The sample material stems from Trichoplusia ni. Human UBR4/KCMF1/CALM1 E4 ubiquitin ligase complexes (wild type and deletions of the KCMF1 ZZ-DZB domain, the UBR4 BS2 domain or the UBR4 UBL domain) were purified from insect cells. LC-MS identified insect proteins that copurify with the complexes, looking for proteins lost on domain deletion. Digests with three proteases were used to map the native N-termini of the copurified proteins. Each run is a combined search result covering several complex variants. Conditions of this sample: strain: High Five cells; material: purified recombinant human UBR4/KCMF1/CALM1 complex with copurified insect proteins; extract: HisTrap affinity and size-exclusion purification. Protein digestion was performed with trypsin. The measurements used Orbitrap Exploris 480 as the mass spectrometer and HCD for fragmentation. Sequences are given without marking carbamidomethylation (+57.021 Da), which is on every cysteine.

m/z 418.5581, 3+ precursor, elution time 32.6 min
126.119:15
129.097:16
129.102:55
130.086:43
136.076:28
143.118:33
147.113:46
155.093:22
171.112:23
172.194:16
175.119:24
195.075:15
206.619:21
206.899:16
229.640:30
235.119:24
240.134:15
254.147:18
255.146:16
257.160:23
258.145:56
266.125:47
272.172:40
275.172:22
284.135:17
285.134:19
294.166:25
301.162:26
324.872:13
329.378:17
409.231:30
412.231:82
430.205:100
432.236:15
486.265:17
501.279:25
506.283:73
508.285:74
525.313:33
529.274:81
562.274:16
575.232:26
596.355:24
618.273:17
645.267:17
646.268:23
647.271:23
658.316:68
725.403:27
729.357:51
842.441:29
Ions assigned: 129.10 = y1-18, 130.09 = y1-17, 147.11 = y1, 206.62 = y3^2, 257.16 = y2-18, 258.15 = y2-17, 266.13 = int HQ, 275.17 = y2, 284.14 = b2-17, 301.16 = b2, 412.23 = y3, 430.21 = b3, 501.28 = a4, 508.29 = y4-17, 525.31 = y4, 529.27 = b4, 596.36 = y5, 658.32 = b5, 729.36 = b6, 842.44 = b7
Best candidate: [Carbamyl]-TREVEALHQK
Chance of being right: 85%
Modifications: carbamylation on the N-terminus | Formula: C52H88N18O18 | Calculated monoisotopic mass: 1252.6524 Da | Mass error: +0.1 ppm | Intensity explained: 56% | Cleavages seen: 8 of 9 | Protein match: Nucleoprotein TPR (LOC113495827, A0A7E5VQQ7) | Residues: 1644-1653 | Measured neutral mass: 1252.652 Da